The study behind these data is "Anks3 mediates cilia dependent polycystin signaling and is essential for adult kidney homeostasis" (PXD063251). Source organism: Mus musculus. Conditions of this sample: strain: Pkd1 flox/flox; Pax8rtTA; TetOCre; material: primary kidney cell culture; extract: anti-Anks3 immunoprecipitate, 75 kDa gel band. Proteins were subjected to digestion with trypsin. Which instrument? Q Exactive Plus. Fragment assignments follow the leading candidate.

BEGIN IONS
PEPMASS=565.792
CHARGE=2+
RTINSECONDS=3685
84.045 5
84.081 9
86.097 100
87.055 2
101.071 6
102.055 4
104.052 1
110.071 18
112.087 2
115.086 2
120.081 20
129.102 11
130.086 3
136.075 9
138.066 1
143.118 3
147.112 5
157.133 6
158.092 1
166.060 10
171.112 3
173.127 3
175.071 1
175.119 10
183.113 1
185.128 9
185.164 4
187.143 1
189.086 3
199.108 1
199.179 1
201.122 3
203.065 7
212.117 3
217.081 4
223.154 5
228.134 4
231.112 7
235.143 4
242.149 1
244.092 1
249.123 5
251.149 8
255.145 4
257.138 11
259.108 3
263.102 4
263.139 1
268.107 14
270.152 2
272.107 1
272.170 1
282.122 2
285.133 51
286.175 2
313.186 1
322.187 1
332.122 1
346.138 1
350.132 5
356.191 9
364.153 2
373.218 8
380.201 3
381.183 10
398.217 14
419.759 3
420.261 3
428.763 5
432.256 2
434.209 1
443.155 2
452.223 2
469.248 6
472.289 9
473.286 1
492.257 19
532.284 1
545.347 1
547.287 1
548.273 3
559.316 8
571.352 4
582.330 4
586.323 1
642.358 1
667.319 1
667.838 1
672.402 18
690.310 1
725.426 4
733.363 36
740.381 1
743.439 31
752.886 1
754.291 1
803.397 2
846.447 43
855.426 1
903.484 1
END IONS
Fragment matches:
  86.097 imm. L/I
  110.071 imm. H
  112.087 imm. R-NH3
  120.081 imm. F
  158.092 y1-NH3
  171.112 int(PT-CO)
  175.119 y1
  199.108 int(PT)
  223.154 int(HL-CO)
  228.134 y4-NH3++
  251.149 int(HL)
  257.138 a2
  285.133 b2
  356.191 y3-NH3
  373.218 y3
  398.217 b3
  472.289 y4
  492.257 y8++
  559.316 y5
  733.363 y6
  846.447 y7
Likeliest peptide: FHLC[Propionamide]SVPTR
Match confidence: fairly confident, 90%
Mods: propionamide on C4
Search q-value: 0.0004
Protein: AP-2 complex subunit alpha-2 (Ap2a2, P17427)
Organism: Mus musculus
Stretches of unproven order: P7-T8